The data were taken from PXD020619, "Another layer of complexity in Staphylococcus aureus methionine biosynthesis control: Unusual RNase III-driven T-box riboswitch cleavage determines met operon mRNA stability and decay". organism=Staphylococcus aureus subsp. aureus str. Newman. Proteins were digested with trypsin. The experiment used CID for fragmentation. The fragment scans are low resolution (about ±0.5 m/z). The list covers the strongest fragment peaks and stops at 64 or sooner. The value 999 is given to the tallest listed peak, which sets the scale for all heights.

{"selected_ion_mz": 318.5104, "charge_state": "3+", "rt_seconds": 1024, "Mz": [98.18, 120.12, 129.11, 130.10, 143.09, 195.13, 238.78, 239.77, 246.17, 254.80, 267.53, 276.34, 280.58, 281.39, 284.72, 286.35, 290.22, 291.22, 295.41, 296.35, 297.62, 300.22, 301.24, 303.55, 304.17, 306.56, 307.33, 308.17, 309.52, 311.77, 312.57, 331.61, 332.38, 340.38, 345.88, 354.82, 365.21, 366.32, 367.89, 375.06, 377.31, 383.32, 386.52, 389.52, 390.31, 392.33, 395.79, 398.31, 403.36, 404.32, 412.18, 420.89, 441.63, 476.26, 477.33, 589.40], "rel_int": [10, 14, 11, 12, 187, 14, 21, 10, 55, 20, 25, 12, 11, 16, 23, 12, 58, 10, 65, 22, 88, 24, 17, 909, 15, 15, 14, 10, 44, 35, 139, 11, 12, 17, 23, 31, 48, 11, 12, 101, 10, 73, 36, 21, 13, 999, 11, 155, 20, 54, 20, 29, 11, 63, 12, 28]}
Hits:
- IGH[Carbamidomethyl]ITEAR, 60%
- [Carbamidomethyl]-IGHITEAR, 30%
Peak assignments, assuming the first: 143.09 = a2 | 238.78 = y4++ | 246.17 = y2 | 290.22 = b5++ | 295.41 = y5++ | 312.57 = precursor-H2O+++ | 354.82 = b6++ | 365.21 = b3 | 366.32 = b3 isotope | 375.06 = y3 | 392.33 = y6++ | 420.89 = y7++ | 476.26 = y4 | 477.33 = y4 isotope | 589.40 = y5